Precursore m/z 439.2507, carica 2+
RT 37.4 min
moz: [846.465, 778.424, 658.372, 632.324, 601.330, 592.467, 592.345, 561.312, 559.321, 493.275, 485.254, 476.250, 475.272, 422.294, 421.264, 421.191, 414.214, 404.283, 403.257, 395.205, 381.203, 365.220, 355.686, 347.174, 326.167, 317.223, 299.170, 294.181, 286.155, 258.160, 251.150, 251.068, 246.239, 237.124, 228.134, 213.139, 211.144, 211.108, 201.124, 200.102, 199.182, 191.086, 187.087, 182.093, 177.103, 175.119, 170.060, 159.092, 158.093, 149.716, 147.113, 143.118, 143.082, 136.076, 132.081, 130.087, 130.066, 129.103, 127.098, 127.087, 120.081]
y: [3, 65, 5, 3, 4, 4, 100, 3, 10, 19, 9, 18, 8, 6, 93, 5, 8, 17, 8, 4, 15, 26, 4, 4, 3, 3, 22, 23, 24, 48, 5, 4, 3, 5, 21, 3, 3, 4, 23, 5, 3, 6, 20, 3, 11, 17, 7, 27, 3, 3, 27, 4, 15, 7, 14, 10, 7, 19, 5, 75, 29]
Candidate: VWVQAFK, probability 0.99
Chemical formula: C44H64N10O9 | Precursor error: +1.2 ppm | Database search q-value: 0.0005 | Protein match: Lysosome-associated membrane glycoprotein 1 (LAMP1, P11279) | Protein positions: 357-363 | Organism: Homo sapiens | Observed mass: 876.487 Da | Residues the ladder does not order: none
Interpreted peaks: 147.113 y1, 294.181 y2, 365.220 y3, 493.275 y4, 592.345 y5, 778.424 y6, 286.155 b2, 129.103 y1-H2O, 130.087 y1-NH3, 476.250 y4-NH3, 381.203 y6-NH3²⁺, 258.160 a2, 200.102 int. QA, 228.134 int. VQ, 299.170 int. VQA, 347.174 int. QAF, 414.214 int. WVQ, 485.254 int. WVQA, 120.081 F immonium, 159.092 W immonium

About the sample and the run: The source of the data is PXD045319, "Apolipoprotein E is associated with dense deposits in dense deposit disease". Sample from Homo sapiens. The sample: material: laser-microdissected glomeruli (FFPE kidney biopsy). Peptides were produced with trypsin as the protease.